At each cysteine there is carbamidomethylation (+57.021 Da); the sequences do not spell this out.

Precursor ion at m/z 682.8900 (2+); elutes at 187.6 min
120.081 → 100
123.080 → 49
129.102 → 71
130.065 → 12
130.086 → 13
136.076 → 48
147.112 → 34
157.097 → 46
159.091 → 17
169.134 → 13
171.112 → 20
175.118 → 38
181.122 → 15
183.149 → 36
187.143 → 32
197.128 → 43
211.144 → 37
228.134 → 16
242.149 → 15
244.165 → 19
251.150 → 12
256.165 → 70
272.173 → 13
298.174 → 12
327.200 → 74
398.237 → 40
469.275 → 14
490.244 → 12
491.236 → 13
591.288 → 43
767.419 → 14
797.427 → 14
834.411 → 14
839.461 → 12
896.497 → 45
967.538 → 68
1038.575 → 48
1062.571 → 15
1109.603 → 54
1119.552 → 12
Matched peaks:
y1	175.118
y6	797.427
y7	896.497
y8	967.538
y9	1038.575
y10	1109.603
b1	157.097
b2	256.165
b3	327.200
b4	398.237
b5	469.275
a1	129.102
VA internal	171.112
VQ internal	228.134
VAA internal	242.149
immonium F	120.081
immonium Y	136.076
Likeliest peptide: [+43.0058]-LVAAAVQAFYLR (90%)
Theoretical neutral mass: 1363.7612 Da
Precursor mass error: +3.1 ppm
Source protein: Protein ecdysoneless homolog (ECD, O95905)
Protein's organism: Homo sapiens
Stretches of unproven order: Q7-L11

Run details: The sample material stems from Homo sapiens. Experimental condition: run type: fraction series; strain: HEK293; material: cells; dose: 1 mg peptide; fraction: 04. Proteins were cut into peptides with trypsin. The method of fragmentation was HCD.